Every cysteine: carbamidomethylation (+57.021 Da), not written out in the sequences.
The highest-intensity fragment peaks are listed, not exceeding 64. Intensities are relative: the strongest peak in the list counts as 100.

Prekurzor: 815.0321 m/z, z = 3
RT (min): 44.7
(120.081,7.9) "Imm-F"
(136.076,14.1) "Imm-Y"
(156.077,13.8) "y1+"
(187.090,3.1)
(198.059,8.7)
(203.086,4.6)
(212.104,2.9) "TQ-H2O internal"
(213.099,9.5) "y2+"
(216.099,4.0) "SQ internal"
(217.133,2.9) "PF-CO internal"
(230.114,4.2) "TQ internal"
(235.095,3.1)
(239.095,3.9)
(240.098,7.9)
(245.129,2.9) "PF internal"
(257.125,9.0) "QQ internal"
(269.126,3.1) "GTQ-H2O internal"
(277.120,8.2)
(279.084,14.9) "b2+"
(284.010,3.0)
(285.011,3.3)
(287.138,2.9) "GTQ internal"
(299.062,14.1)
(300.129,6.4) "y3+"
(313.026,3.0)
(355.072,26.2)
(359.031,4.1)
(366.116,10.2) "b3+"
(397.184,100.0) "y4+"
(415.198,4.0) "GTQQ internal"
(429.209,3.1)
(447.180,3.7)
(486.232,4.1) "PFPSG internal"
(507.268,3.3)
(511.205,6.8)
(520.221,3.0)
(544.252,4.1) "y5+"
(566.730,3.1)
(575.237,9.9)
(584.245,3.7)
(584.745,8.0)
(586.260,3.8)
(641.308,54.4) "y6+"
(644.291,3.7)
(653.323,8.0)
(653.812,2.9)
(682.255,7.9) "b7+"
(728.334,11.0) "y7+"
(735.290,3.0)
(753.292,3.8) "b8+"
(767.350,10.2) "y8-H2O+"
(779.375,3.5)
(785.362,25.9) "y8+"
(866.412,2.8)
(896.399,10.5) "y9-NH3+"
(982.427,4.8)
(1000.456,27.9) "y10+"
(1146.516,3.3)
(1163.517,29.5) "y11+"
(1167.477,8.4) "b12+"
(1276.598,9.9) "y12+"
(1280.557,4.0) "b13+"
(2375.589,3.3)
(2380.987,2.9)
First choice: MM[Oxidation]SSASAAGTQQIYSQGSPFPSGH - 60%; or M[Oxidation]MSSASAAGTQQIYSQGSPFPSGH - 40%
The site of the modification is ambiguous.
Neutral mass: 2442.074 Da

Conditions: This sample is of Homo sapiens origin. Peptide fragmentation: HCD.